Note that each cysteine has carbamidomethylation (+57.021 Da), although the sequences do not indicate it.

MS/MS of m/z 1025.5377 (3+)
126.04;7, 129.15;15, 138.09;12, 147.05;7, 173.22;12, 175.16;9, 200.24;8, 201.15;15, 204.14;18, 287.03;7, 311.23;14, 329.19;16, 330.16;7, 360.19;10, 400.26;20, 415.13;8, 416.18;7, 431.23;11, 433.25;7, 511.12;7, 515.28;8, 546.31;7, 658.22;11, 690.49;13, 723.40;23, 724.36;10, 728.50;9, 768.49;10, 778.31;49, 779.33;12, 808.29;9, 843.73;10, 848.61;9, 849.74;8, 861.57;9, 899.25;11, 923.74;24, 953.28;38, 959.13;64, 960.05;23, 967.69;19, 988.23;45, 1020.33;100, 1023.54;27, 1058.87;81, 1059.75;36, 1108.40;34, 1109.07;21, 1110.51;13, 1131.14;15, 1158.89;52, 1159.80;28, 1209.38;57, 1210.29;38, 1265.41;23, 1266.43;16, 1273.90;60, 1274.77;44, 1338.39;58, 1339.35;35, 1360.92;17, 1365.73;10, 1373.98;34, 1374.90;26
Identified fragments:
147.05 → y(1) +K
433.25 → y(4) +SQA
546.31 → y(5) +L
861.57 → y(8) +EGE
923.74 → y(17)^2
1023.54 → y(19)^2 +QA
1058.87 → y(20)^2 +A
1108.40 → y(21)^2 +V
1158.89 → y(22)^2 +T
1209.38 → y(23)^2 +T
1273.90 → y(24)^2 +E
1338.39 → y(25)^2 +E
1373.98 → y(26)^2 +A
988.23 → y(28)^3 +SQ
201.15 → b(2) +LS
329.19 → b(3) +Q
400.26 → b(4) +A
658.22 → b(6) +EE
1265.41 → b(24)^2
129.15 → y(1)-H2O
200.24 → y(2)-H2O
415.13 → y(4)-H2O
311.23 → b(3)-H2O
511.12 → b(5)-H2O
173.22 → a(2)
959.13 → y(18)^2 or y(27)^3
Sequence: LSQAEETTVAQAKETVLSQAKEGELSQAK
Est. probability: 99%
PTMs: none
Theoretical neutral mass: 3073.5779 Da
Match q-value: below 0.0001
Protein match: A-kinase anchor protein 5 (Akap5, D3YVF0)
Protein positions: 348-376
Species: Mus musculus
Residues the ladder does not order: Q11-A12, K13-K21, E22-E24, S26-A28

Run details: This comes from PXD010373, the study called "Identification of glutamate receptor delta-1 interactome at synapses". Sample from Mus musculus. The study maps proteins that bind the glutamate receptor delta-1 (GluD1) at developing synapses, to explain how it organises inhibitory synapses. GluD1 was immunoprecipitated from synaptic membrane fractions of postnatal day 15 mouse brains in three independent replicates, each compared with a control pull-down using total rabbit IgG. The enzyme used for digestion was trypsin. Fragmentation by HCD; spectra measured on Orbitrap Fusion Lumos. Expect fragment mass errors of up to 0.5 m/z.